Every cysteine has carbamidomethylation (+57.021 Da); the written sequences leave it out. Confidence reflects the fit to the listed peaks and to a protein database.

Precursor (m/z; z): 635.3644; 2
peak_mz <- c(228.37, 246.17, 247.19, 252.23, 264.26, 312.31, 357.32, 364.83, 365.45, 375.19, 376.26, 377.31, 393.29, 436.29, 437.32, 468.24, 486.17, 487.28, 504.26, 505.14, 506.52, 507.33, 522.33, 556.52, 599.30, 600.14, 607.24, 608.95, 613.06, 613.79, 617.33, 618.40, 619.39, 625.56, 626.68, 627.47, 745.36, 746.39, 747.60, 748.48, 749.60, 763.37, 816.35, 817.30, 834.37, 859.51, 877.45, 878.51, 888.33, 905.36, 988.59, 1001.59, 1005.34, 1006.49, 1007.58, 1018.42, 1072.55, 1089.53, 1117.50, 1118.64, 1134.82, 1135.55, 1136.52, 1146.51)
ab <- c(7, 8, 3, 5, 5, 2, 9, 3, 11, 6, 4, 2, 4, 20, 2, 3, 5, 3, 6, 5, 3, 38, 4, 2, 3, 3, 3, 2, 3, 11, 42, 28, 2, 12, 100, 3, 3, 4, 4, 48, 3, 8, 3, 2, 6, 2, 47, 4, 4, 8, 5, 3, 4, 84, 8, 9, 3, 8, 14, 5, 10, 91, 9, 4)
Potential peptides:
* K[Label:13C(6)]EEELQAALAR[Label:13C(6)] [0.99]
Modifications: a heavy SILAC label on K1 and a heavy SILAC label on R11
Theoretical neutral mass: 1268.7127 Da
Intensity explained: 79%
Residues the ladder does not order: L5-Q6
Fragment ions: b2-H2O (246.17), y2 (252.23), b2 (264.26), b3-H2O (375.19), b3 (393.29), y4 (436.29), y4 M+1 (437.32), y5 (507.33), b4 (522.33), b5-H2O or y6-H2O (617.33), prec-H2O++ (626.68), b6-H2O (745.36), b6-NH3 (746.39), y7 (748.48), y7 M+1 (749.60), b6 (763.37), b7-H2O (816.35), b7 (834.37), y8-H2O (859.51), y8 (877.45), y8 M+1 (878.51), b8-NH3 (888.33), b8 (905.36), y9-H2O (988.59), y9 (1006.49), y9 M+1 (1007.58), b9 (1018.42), b10-NH3 (1072.55), b10 (1089.53), y10-H2O (1117.50), y10-H2O M+1 (1118.64), y10 (1135.55), y10 M+1 (1136.52)

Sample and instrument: This one is from Mus musculus. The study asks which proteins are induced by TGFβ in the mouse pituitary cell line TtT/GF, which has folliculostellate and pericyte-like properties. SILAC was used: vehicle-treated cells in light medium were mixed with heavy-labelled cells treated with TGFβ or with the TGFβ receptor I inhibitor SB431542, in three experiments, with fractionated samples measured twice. Sample conditions: strain: TtT/GF; material: cultured cells; silac mix: vehicle (light) and SB431542 TGFβ receptor I inhibitor (heavy); fraction: fraction 4. Digest: trypsin. For these measurements the instrument was LTQ Orbitrap. Fragments were measured at unit resolution, so match them within 0.5 m/z.